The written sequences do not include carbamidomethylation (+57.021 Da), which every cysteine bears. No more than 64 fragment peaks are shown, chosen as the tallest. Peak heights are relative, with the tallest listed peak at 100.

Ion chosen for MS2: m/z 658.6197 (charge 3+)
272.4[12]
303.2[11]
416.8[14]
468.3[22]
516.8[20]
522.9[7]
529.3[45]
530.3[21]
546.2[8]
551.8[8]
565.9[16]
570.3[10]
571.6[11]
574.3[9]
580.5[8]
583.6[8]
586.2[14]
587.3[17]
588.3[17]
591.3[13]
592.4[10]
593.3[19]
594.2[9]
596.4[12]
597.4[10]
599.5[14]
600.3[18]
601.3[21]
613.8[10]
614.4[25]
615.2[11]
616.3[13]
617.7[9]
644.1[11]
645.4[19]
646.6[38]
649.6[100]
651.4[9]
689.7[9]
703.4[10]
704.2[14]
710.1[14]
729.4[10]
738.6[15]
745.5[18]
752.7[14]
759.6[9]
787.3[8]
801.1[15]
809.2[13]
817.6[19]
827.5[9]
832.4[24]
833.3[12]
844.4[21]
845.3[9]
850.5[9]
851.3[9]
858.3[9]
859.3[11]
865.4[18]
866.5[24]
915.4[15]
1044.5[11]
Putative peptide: RSLTS[Phospho]SDDAESSEPERK
Confidence: 35%
Runners-up: RSLTSS[Phospho]DDAESSEPERK (30%); RS[Phospho]LTSSDDAESSEPERK (20%); RSLT[Phospho]SSDDAESSEPERK (15%)
Too few site-determining ions to place the modification firmly.
Protein: Biorientation of chromosomes in cell division protein 1-like 1 (Bod1l, E9Q6J5)
Location: 2887-2903
Taxon: Mus musculus
Observed mass: 1972.837 Da
Labelled peaks, taking the likeliest candidate:
272.4[12] (?)
303.2[11] (y2)
416.8[14] (?)
468.3[22] (?)
516.8[20] (y9++)
522.9[7] (b10-H3PO4++)
529.3[45] (y4)
530.3[21] (y4 13C)
546.2[8] (?)
551.8[8] (?)
565.9[16] (?)
570.3[10] (?)
571.6[11] (?)
574.3[9] (y10++)
580.5[8] (?)
583.6[8] (?)
586.2[14] (?)
587.3[17] (?)
588.3[17] (?)
591.3[13] (?)
592.4[10] (?)
593.3[19] (?)
594.2[9] (?)
596.4[12] (?)
597.4[10] (?)
599.5[14] (?)
600.3[18] (?)
601.3[21] (?)
613.8[10] (?)
614.4[25] (b6-H3PO4)
615.2[11] (?)
616.3[13] (?)
617.7[9] (?)
644.1[11] (?)
645.4[19] (?)
646.6[38] (?)
649.6[100] (?)
651.4[9] (?)
689.7[9] (?)
703.4[10] (?)
704.2[14] (?)
710.1[14] (?)
729.4[10] (b7-H3PO4)
738.6[15] (?)
745.5[18] (y6)
752.7[14] (?)
759.6[9] (?)
787.3[8] (b15-H3PO4++)
801.1[15] (?)
809.2[13] (?)
817.6[19] (?)
827.5[9] (b7 or b15-H2O++)
832.4[24] (y7)
833.3[12] (y7 13C)
844.4[21] (b8-H3PO4)
845.3[9] (b8-H3PO4 13C)
850.5[9] (?)
851.3[9] (?)
858.3[9] (?)
859.3[11] (?)
865.4[18] (b16-H3PO4++)
866.5[24] (?)
915.4[15] (b9-H3PO4)
1044.5[11] (b10-H3PO4)

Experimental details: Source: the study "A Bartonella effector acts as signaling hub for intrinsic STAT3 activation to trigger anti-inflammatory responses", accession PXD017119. The sample material stems from Mus musculus. Reduction/alkylation, Lys-C and trypsin digestion, C18 desalting, TiO2 phosphopeptide enrichment, LC-MS/MS on LTQ Orbitrap Elite. Instrument | LTQ Orbitrap Elite. Fragment m/z values are accurate only to about 0.5.